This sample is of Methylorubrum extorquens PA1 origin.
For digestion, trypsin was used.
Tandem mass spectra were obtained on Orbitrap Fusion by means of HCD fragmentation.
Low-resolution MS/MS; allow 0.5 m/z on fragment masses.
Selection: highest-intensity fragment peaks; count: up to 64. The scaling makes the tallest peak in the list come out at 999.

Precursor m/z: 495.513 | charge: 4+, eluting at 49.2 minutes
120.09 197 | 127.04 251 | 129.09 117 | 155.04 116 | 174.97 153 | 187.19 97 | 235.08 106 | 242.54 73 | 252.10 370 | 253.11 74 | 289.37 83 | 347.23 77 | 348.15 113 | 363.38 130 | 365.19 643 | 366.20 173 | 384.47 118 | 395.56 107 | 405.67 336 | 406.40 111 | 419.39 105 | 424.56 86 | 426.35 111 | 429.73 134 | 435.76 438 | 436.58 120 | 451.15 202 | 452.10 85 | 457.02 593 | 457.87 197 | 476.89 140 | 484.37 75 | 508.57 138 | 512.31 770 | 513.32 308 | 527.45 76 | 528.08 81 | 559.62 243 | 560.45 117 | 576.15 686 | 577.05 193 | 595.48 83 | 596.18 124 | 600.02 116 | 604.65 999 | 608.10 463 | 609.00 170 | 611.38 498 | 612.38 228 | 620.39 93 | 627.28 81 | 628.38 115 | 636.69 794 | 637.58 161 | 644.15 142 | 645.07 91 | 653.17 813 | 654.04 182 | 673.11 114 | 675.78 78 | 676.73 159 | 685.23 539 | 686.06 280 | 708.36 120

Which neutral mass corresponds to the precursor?
1978.023 Da [(m/z − 1.00728) × 4].

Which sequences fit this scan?
NHLFVPGPTNIPDRVM[Oxidation]R, 0.99

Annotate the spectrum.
{"y1": 174.97, "y10(2+)": 608.10, "y10(3+)": 405.67, "y11(2+)": 636.69, "y12(2+)": 685.23, "y12(3+)": 457.02, "b2": 252.10, "b3": 365.19, "b4": 512.31, "b5": 611.38, "b6": 708.36, "y12-H2O(2+)": 675.78, "b2-NH3": 235.08, "b3-H2O": 347.23, "b3-NH3": 348.15, "imm F": 120.09, "b3 isotope": 366.20, "b4 isotope": 513.32, "b5 isotope": 612.38}

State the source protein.
Serine--glyoxylate aminotransferase (KEC54_10185, A0AAX3WMZ9), residues 10 to 26.

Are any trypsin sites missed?
1; cleavage was missed after R14.